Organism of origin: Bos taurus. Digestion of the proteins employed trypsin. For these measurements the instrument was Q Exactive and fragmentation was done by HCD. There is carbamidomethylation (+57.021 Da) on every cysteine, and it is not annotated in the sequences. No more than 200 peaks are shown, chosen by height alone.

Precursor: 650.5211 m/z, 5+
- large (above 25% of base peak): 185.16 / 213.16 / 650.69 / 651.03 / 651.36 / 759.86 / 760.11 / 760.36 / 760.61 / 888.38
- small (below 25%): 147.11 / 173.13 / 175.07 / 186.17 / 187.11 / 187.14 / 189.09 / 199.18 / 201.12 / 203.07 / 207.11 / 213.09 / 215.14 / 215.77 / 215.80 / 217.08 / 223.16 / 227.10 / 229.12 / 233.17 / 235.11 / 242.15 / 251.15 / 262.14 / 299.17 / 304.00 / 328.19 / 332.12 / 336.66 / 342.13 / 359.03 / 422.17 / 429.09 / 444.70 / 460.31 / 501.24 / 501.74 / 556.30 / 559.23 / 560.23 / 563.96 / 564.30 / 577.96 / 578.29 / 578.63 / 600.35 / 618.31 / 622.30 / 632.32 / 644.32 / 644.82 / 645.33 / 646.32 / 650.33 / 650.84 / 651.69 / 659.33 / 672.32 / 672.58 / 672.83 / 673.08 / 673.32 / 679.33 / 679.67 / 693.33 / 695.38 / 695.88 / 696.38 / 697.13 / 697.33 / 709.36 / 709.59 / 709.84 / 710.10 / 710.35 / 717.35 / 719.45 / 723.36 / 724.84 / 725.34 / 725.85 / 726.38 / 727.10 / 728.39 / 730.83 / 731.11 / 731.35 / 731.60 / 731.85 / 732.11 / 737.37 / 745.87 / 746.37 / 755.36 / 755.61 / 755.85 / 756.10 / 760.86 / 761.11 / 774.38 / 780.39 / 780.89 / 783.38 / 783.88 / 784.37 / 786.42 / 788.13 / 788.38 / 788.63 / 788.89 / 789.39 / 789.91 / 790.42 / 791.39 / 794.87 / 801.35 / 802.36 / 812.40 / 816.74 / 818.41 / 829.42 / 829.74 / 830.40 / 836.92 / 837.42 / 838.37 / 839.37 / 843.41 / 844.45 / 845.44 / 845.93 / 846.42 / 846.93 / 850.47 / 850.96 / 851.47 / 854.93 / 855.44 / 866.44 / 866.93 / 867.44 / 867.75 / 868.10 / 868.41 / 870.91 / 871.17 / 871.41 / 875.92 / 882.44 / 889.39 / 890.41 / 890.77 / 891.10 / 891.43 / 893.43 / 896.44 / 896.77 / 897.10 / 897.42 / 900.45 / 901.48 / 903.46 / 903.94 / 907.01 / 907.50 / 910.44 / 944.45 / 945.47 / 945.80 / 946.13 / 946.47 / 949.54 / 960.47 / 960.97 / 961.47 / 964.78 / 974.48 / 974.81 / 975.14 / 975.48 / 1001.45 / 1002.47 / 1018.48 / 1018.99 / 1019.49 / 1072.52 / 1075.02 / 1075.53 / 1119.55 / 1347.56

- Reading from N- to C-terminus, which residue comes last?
  K = lysine.

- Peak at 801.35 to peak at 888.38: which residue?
  It works out to 87.03, which fits serine (S) (residue mass 87.03).

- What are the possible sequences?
  - VLDSFSNGMKHLDDLKGTFAALSELHCDK (99%)

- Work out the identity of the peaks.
  185.16  a(2)+
888.38  y(7)+
213.16  b(2)+
559.23  y(4)+
889.39  y(7)+ iso1
724.84  y(13)++
801.35  y(6)+
896.44  y(24)+++
444.70  y(7)++
147.11  y(1)+
672.32  y(5)+
422.17  y(3)+
725.34  y(13)++ iso1
780.39  y(14)-NH3++
1072.52  y(9)+
501.24  y(8)++
564.30  y(15)+++ iso1
837.42  y(15)-NH3++ iso1
829.42  y(22)+++
961.47  y(17)++ iso2
960.47  y(17)++
845.44  y(15)++
186.17  a(2)+ iso1
328.19  b(3)+
974.48  y(26)+++
945.47  y(25)+++
974.81  y(26)+++ iso1
563.96  y(15)+++
945.80  y(25)+++ iso1
726.38  b(20)+++
336.66  y(5)++
262.14  y(2)+
802.36  y(6)+ iso1
946.13  y(25)+++ iso2
836.92  y(15)-NH3++
501.74  y(8)++ iso1
816.74  b(23)+++
960.97  y(17)++ iso1
975.48  y(26)+++ iso3
560.23  y(4)+ iso1
975.14  y(26)+++ iso2

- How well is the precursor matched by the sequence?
  theoretical_mz=650.5201; error=+1.5 ppm.

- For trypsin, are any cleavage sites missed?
  Missed sites: 2, after K10 and K16.

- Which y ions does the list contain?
  y1, y2, y3, y4, y5, y6, y7, y8, y9, y13, y15, y17, y22, y24, y25 and y26.